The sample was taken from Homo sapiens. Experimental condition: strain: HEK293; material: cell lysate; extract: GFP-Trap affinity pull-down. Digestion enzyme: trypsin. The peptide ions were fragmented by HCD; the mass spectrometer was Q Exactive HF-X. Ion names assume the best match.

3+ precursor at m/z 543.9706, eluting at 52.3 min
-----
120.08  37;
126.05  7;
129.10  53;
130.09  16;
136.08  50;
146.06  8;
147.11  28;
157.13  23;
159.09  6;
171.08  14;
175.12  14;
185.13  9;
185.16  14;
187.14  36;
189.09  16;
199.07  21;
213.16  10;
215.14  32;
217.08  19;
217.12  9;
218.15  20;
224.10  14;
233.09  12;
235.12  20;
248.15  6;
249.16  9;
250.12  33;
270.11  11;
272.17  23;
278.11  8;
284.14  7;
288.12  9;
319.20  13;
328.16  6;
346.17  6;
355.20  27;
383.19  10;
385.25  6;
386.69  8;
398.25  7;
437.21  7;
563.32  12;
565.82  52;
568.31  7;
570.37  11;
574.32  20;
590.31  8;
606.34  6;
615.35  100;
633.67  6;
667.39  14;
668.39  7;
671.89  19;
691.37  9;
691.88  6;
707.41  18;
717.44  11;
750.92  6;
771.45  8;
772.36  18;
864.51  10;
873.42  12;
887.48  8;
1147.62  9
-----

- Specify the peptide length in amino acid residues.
  15 residues.

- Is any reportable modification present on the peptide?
  No reportable modification.

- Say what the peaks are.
  147.11 y1
218.15 y2
319.20 y3
563.32 y5
565.82 y10++
615.35 y11++
671.89 y12++
707.41 y13++
750.92 y14++
217.08 b2
288.12 b3
129.10 y1-H2O
130.09 y1-NH3
606.34 y11-H2O++
199.07 b2-H2O
270.11 b3-H2O
383.19 b4-H2O
189.09 a2
157.13 AI-CO internal
185.13 AI internal
185.16 IV-CO internal
213.16 IV internal
328.16 PFT-H2O internal
346.17 PFT internal
120.08 F immonium

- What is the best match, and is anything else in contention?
  ESAIVSRPLNPFTAK
Match confidence: very strong

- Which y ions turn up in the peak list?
  y1, y2, y3, y5, y10, y11, y12, y13 and y14.

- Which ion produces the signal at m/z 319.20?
  m/z 319.20 = y3; the last 3 residues (TAK), charge 1+.

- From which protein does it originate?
  Nitric oxide synthase-interacting protein (NOSIP, Q9Y314), residues 118 to 132.

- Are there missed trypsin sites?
  No.